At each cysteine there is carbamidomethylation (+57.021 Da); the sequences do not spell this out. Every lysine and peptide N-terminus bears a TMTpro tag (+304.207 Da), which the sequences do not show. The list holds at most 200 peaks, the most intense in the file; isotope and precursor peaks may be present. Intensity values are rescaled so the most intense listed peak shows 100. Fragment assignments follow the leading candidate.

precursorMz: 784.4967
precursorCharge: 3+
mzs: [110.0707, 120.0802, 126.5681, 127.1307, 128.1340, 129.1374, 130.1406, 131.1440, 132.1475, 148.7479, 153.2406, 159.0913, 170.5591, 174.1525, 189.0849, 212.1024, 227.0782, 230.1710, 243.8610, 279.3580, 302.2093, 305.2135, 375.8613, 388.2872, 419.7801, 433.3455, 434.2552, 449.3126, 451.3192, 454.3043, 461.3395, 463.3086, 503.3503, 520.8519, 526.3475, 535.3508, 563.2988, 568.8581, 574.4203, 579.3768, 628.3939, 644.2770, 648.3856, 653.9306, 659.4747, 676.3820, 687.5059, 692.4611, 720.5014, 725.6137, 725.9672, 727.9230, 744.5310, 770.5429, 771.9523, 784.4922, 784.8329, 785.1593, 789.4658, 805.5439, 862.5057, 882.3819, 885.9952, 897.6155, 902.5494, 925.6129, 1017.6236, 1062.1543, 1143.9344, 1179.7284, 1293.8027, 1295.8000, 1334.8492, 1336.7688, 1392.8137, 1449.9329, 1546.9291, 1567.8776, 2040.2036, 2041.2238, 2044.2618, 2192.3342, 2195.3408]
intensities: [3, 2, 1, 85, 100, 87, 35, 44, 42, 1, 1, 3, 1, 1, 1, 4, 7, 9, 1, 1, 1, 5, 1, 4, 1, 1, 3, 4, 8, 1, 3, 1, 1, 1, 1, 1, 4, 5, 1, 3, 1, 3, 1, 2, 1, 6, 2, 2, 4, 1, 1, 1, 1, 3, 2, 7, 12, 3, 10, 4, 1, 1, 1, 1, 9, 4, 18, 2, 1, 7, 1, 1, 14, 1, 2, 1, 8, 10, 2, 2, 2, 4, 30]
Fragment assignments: y1 (451.3192) | y2 (579.3768) | y3 (692.4611) | y4 (805.5439) | y6 (1017.6236) | y7 (1449.9329) | b1 (434.2552) | b2 (563.2988) | b3 (676.3820) | b4 (789.4658) | b5 (902.5494) | b6 (1334.8492) | b8 (1546.9291) | a3 (648.3856) | prec^3 (784.4922) | int. LIK (659.4747) | whole tag (305.2135) | reporter ion (127.1307) | reporter ion (128.1340) | reporter ion (129.1374) | reporter ion (130.1406) | reporter ion (131.1440) | reporter ion (132.1475) | prec^3 isotope (784.8329)
Assignment: EELLIKPDILQK - 99%
Modified residues: only the fixed ones
Molecular formula: C90[13C]21H190N18[15N]6O29
Error: +1.1 ppm
Matched intensity: 76%
Bonds covered: 10 of 11
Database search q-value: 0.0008

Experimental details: The digestion used trypsin. What were the spectra measured on? Orbitrap Exploris 480. The software merged each recognised isotope cluster into one peak at charge 1.